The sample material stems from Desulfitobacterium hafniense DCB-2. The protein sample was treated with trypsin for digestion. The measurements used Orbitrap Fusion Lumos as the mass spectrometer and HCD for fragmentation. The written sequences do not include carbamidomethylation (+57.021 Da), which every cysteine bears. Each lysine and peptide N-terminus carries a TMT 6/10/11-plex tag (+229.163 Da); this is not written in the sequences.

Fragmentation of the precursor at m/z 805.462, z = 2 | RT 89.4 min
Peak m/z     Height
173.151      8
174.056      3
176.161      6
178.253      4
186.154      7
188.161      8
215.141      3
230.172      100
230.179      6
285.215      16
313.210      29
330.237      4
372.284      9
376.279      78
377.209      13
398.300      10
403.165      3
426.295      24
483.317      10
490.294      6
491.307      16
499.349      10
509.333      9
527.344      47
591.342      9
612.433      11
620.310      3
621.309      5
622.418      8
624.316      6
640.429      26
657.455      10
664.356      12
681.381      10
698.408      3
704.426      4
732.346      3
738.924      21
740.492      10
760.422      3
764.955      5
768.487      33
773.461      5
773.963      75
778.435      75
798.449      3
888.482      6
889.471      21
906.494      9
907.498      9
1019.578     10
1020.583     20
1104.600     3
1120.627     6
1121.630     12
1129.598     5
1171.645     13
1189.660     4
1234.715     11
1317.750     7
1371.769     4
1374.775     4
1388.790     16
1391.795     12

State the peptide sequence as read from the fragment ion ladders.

At charge 2+, a precursor m/z of 805.462 gives a neutral mass of 1608.909 Da.

Start at 19.018 (water plus a proton) and follow the y series from the C-terminus:
y1 376.279: +357.261 = K(+229.16)
y2 491.307: +115.028 = D
y3 681.381: +190.074 = W(+3.99)
y4 778.435: +97.054 = P
y5 906.494: +128.059 = Q
y6 1019.578: +113.084 = L/I
y7 1120.627: +101.049 = T
From: last y ion; to: whole peptide (MH+); difference: 489.29 = a gap, perhaps L/I + M(+15.99), or P + Y, after taking off the terminal +229.16

b series, reading in from the N-terminus, initial value a proton (1.007):
b1 377.209: +376.202 = M(+15.99) with the terminal +229.16
b2 490.294: +113.085 = L/I
b3 591.342: +101.048 = T
b4 704.426: +113.084 = L/I

Assigned peptide M(ox)LTIQPW(kyn)DK, theoretical mass 1608.895 Da. The masses do not tell L from I, so that choice is not read from the ladders.

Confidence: 90%
Ions assigned:
| m/z | ion |
|---|---|
| 230.172 | cleaved tag |
| 376.279 | y1 |
| 377.209 | b1 |
| 403.165 | internal PW(kyn)D |
| 426.295 | b2-CH4SO |
| 490.294 | b2 |
| 491.307 | y2 |
| 527.344 | b3-CH4SO |
| 591.342 | b3 |
| 640.429 | b4-CH4SO |
| 664.356 | y3-NH3 |
| 681.381 | y3 |
| 704.426 | b4 |
| 760.422 | y4-H2O |
| 768.487 | b5-CH4SO |
| 773.461 | prec-CH4SO²⁺ |
| 778.435 | y4 |
| 888.482 | y5-H2O |
| 889.471 | y5-NH3 |
| 906.494 | y5 |
| 907.498 | y5 isotope |
| 1019.578 | y6 |
| 1120.627 | y7 |